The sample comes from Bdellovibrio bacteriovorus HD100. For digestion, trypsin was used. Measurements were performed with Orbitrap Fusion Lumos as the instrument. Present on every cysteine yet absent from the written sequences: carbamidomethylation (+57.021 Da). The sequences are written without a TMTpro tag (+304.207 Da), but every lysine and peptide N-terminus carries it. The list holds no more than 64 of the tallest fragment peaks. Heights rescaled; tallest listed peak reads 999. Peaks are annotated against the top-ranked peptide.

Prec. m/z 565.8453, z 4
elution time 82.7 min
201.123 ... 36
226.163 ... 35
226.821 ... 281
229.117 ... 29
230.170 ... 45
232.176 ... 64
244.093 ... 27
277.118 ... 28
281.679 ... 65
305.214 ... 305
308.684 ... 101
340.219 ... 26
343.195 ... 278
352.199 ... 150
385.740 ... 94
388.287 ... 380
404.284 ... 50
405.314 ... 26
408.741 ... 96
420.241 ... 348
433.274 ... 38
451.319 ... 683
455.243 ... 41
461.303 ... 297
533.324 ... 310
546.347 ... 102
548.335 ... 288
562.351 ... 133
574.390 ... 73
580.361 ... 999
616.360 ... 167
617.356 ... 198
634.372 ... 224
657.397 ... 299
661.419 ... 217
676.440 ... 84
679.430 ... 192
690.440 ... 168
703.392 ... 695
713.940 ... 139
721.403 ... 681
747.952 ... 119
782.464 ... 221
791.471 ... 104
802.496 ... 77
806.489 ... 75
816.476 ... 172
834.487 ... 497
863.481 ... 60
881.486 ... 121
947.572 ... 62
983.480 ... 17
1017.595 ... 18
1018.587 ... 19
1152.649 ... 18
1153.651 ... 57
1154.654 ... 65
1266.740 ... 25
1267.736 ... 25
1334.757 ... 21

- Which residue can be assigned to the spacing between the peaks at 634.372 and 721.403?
  Spacing 87.031 -> serine (S), residue mass 87.032.

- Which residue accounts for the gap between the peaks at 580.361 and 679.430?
  The difference is 99.069, which corresponds to valine (V), residue mass 99.068.

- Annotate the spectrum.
  201.123  int. SL
226.163  y1^2
229.117  int. VE
281.679  y2-H2O^2
305.214  intact tag
340.219  y3^2
420.241  b1
451.319  y1
533.324  b2
548.335  int. KD
562.351  y2-H2O
580.361  y2
616.360  b3-H2O
634.372  b3
657.397  y6^2
661.419  y3-H2O
679.430  y3
690.440  b7^2
703.392  b4-H2O
713.940  y7^2
721.403  b4
747.952  b8^2
782.464  b9-H2O^2
791.471  b9^2
806.489  a5
816.476  b5-H2O
834.487  b5
863.481  y5-H2O
881.486  y5
947.572  b6

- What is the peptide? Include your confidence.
  1. DITSLIKDSVEK (0.99)

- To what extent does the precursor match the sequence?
  +0.6 ppm, based on a calculated m/z of 565.8450.